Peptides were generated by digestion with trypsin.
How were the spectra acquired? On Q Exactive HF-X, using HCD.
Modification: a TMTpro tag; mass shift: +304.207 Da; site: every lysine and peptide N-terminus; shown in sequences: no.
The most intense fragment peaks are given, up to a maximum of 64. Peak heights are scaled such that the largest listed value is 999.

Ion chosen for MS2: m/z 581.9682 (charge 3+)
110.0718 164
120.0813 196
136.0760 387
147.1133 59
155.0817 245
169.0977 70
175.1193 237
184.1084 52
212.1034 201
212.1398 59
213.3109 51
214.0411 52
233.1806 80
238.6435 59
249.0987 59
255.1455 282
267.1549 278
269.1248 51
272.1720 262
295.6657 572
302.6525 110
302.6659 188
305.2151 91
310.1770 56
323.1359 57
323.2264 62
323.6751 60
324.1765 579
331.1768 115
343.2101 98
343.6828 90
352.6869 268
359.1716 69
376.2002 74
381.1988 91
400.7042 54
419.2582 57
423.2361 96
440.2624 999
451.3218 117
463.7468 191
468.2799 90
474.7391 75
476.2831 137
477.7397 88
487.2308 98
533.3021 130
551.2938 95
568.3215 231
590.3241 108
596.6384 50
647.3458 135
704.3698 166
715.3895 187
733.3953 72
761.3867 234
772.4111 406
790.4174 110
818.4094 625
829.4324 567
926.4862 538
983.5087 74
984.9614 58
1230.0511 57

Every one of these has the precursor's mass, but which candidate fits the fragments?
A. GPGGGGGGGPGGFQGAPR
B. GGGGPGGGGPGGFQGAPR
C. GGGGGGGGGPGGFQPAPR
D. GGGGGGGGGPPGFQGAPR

Which one? C, GGGGGGGGGPGGFQPAPR.

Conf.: 99%
Ions assigned:
- 440.26: y4
- 818.41: b9
- 829.43: y8
- 926.49: y9
- 772.41: y7
- 255.15: y2-NH3
- 272.17: y2
- 155.08: int. GP
- 175.12: y1
- 761.39: b8
- 568.32: y5
- 212.10: int. GGP
- 120.08: imm. F
- 463.75: y9²⁺
- 715.39: y6
- 704.37: b7
- 476.28: b3
- 647.35: b6
- 533.30: b4
- 790.42: a9
- 590.32: b5
- 343.21: y3
- 487.23: int. PGGFQ
- 423.24: y4-NH3
- 551.29: y5-NH3
- 305.22: whole tag
- 983.51: y10
- 733.40: a8
- 169.10: int. PA
- 359.17: int. PGGF
- 419.26: b2
- 269.12: int. GGGP